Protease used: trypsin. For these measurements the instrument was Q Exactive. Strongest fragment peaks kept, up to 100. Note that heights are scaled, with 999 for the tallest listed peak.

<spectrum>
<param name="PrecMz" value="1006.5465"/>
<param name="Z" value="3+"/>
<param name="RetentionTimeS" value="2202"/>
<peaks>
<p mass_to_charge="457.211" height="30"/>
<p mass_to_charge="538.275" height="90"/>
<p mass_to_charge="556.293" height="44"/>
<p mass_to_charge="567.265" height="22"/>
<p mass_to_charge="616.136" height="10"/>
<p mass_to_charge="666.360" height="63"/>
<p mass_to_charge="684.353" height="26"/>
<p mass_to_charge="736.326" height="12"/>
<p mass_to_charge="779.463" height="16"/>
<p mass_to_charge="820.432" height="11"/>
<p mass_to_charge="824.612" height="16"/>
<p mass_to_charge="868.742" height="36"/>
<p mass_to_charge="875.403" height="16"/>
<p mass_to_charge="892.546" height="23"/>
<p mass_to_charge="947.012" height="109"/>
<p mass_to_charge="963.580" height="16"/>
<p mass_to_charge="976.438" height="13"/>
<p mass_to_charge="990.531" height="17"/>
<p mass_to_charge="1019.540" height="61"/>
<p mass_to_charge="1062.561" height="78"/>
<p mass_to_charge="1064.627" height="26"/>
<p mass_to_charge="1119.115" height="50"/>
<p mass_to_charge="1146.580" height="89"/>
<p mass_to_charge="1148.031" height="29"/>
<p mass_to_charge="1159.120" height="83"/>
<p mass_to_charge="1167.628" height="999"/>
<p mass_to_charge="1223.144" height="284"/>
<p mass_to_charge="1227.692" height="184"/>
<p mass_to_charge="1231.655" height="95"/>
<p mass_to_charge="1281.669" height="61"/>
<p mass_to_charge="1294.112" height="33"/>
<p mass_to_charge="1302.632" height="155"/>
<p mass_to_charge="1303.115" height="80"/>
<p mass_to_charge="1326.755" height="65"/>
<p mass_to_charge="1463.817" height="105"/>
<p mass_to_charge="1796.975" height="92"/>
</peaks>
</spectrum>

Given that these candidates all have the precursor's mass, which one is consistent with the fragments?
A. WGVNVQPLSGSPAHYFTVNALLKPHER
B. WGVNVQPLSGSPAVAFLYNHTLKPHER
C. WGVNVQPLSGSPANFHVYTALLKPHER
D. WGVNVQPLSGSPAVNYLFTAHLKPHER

Choose C, WGVNVQPLSGSPANFHVYTALLKPHER. Looking at matched b and y ions, we get 14 for A, 12 for B, 17 for C and 12 for D.

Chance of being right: 0.90
Ion assignments: y21^2 1167.628; y22-NH3^2 1223.144; y10 1227.692; y16^2 947.012; y12 1463.817; y22^2 1231.655; y4 538.275; y21-NH3^2 1159.120; y19^2 1062.561; y11 1326.755; y5 666.360; y20^2 1119.115; b5 556.293; b6 684.353; y9 1064.627; y7 892.546; y17^2 990.531; y8 963.580; y6 779.463